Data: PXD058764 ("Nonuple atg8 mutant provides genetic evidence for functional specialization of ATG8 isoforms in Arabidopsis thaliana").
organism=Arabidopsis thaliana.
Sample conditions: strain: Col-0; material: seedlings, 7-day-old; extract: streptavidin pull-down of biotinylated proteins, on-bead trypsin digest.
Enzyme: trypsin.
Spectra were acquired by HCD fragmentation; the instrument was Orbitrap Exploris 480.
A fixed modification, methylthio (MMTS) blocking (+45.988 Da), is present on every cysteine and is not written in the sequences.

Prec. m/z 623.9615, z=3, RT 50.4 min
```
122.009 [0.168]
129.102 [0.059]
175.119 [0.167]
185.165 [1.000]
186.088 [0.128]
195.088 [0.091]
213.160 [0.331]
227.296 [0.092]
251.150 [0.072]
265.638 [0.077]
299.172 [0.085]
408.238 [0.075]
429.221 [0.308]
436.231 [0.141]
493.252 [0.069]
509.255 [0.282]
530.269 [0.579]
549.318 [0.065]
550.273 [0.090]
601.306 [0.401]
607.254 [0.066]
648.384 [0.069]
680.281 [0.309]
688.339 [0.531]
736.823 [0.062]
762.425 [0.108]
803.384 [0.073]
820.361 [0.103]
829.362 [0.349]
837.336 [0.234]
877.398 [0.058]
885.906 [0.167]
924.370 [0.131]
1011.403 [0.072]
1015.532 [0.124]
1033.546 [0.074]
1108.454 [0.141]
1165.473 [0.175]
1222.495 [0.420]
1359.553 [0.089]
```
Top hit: VLGQLHGGPSSCSATGT[Dehydrated]NR
Chance of being right: 80%
Not ruled out: VLGQLHGGPSSCSAT[Dehydrated]GTNR - 5%
Observed mass: 1868.863 Da
Fragment assignments (best match):
y1: 175.119
y4: 429.221
y5: 530.269
y5 2+: 265.638
y6: 601.306
y7: 688.339
y8: 837.336
y9: 924.370
y10: 1011.403
y11: 1108.454
y12: 1165.473
y13: 1222.495
y14: 1359.553
y14 2+: 680.281
y15 2+: 736.823
y17 2+: 829.362
y18 2+: 885.906
b2: 213.160
b6: 648.384
b8: 762.425
b11: 1033.546
y17-H2O 2+: 820.361
y18-NH3 2+: 877.398
b11-H2O: 1015.532
a2: 185.165
internal GQ: 186.088
internal HG: 195.088
internal LH: 251.150
internal LGQ: 299.172
internal GQLH: 436.231